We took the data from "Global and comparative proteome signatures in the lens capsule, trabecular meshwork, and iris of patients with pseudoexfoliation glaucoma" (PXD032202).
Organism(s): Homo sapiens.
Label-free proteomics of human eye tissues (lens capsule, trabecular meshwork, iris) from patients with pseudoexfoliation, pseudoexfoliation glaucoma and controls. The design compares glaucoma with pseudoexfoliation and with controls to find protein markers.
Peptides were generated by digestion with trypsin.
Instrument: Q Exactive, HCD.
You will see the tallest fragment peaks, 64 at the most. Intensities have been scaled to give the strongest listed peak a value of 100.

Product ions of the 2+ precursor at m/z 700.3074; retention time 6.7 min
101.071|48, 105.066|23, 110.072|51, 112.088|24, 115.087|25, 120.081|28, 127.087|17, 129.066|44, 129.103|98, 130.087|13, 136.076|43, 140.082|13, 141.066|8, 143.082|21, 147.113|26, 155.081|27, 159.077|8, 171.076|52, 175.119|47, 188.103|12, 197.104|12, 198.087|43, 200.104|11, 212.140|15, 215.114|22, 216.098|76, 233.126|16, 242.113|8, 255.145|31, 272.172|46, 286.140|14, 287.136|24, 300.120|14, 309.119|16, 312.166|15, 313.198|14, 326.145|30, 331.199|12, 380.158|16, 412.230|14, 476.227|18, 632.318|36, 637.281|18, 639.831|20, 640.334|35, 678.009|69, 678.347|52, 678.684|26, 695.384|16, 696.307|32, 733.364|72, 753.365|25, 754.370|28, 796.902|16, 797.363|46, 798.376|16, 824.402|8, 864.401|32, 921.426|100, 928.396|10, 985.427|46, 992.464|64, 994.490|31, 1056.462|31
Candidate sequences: {"GASQAGMTGYGM[+15.9949]PR": "very strong"}
Molecular formula: C56H90N18O20S2 | Explained intensity: 50% | Cleavages seen: 10 of 13 | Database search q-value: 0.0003 | Measured neutral mass: 1398.600 Da | Stretches of unproven order: G1-A2, G9-Y10, G11-M12
Peak assignments: 101.07 is a2; 112.09 is imm(R-NH3); 129.07 is b2; 136.08 is imm(Y); 175.12 is y1; 188.10 is a3; 198.09 is b3-H2O; 216.10 is b3; 255.15 is y2-NH3; 272.17 is y2; 287.14 is internal ASQ; 326.15 is b4-H2O; 412.23 is y4-CH4SO; 476.23 is y4; 632.32 is y6-CH4SO; 696.31 is y6; 733.36 is y7-CH4SO; 797.36 is y7; 864.40 is y8-CH4SO; 921.43 is y9-CH4SO; 928.40 is y8; 985.43 is y9; 992.46 is y10-CH4SO; 1056.46 is y10